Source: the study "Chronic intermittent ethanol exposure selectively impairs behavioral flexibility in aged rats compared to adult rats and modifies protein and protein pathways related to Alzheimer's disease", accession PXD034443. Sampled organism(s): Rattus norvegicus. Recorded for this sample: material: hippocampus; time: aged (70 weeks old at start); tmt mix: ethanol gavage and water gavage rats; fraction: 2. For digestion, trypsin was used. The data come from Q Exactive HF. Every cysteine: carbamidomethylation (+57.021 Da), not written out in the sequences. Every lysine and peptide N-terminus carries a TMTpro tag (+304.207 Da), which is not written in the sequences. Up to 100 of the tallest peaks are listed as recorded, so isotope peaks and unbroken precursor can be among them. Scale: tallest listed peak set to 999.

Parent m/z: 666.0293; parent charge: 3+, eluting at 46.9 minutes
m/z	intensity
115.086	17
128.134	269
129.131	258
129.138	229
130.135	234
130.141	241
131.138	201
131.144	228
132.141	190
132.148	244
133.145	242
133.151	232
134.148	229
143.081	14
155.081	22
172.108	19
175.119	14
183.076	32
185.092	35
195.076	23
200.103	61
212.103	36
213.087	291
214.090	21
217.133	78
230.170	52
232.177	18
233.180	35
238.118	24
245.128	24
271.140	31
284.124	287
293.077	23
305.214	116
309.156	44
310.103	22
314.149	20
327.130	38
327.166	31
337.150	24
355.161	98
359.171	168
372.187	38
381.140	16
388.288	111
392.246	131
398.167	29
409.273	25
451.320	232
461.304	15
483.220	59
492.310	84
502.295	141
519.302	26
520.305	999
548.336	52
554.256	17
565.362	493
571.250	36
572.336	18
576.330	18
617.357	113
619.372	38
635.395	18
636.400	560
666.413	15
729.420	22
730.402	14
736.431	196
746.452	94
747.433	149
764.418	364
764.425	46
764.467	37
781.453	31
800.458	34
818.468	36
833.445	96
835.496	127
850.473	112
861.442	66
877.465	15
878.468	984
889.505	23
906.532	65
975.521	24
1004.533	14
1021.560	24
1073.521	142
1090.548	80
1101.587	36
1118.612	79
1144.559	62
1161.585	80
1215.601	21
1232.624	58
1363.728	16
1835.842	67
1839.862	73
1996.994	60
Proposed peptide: SQPFNPDAAQANK, probability 99%
PTMs: only the fixed ones; Chemical formula: C75[13C]14H140N20[15N]4O27; Calculated monoisotopic mass: 1995.0671 Da; Precursor error: -0.5 ppm; Protein match: Rap guanine nucleotide exchange factor 4 (Rapgef4, Q9Z1C7); Measured neutral mass: 1995.066 Da; Order taken from the database: none
Peak identities:
| m/z | ion |
|---|---|
| 115.086 | int AA-CO |
| 128.134 | reporter |
| 129.131 | reporter |
| 129.138 | reporter |
| 130.135 | reporter |
| 130.141 | reporter |
| 131.138 | reporter |
| 131.144 | reporter |
| 132.141 | reporter |
| 132.148 | reporter |
| 133.145 | reporter |
| 133.151 | reporter |
| 134.148 | reporter |
| 143.081 | int AA |
| 172.108 | int AQ-CO |
| 185.092 | int PD-CO |
| 200.103 | int AQ |
| 212.103 | int NP |
| 213.087 | int PD |
| 214.090 | int PD M+1 |
| 217.133 | int PF-CO |
| 245.128 | int PF |
| 271.140 | int AAQ |
| 284.124 | int PDA |
| 305.214 | cleaved tag |
| 327.130 | int NPD |
| 355.161 | int PDAA |
| 359.171 | int PFN |
| 392.246 | b1+ |
| 398.167 | int NPDA |
| 451.320 | y1+ |
| 483.220 | int PDAAQ |
| 492.310 | a2+ |
| 502.295 | b2-H2O+ |
| 520.305 | b2+ |
| 548.336 | y2-NH3+ |
| 554.256 | int PDAAQA |
| 565.362 | y2+ |
| 571.250 | int PFNPD |
| 617.357 | b3+ |
| 619.372 | y3-NH3+ |
| 636.400 | y3+ |
| 736.431 | a4+ |
| 746.452 | y4-H2O+ |
| 747.433 | y4-NH3+ |
| 764.425 | b4+ |
| 818.468 | y5-NH3+ |
| 835.496 | y5+ |
| 850.473 | a5+ |
| 861.442 | b5-NH3+ |
| 878.468 | b5+ |
| 889.505 | y6-NH3+ |
| 906.532 | y6+ |
| 975.521 | b6+ |
| 1004.533 | y7-NH3+ |
| 1021.560 | y7+ |
| 1073.521 | b7-NH3+ |
| 1090.548 | b7+ |
| 1101.587 | y8-NH3+ |
| 1118.612 | y8+ |
| 1144.559 | b8-NH3+ |
| 1161.585 | b8+ |
| 1215.601 | b9-NH3+ |
| 1232.624 | b9+ |